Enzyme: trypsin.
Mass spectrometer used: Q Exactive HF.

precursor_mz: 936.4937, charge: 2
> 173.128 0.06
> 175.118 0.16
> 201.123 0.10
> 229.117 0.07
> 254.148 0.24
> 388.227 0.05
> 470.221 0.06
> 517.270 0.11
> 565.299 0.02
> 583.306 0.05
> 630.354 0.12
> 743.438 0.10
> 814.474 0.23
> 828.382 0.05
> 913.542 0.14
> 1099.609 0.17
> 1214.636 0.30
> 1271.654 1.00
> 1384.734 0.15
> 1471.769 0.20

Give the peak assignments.
int. TV-CO 173.13
y1 175.12
int. TV 201.12
int. VE 229.12
b3-H2O 254.15
y3 388.23
b5-H2O 470.22
y4 517.27
b6-H2O 583.31
y5 630.35
y6 743.44
y7 814.47
y8 913.54
y10 1099.61
y11 1214.64
y12 1271.65
y13 1384.73
y14 1471.77

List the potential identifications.
ATVESLGDGEVALLENVR
Conf.: almost certain

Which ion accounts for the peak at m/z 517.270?
m/z: 517.270 | Ion: y4 | Description: the last 4 residues (ENVR), charge 1+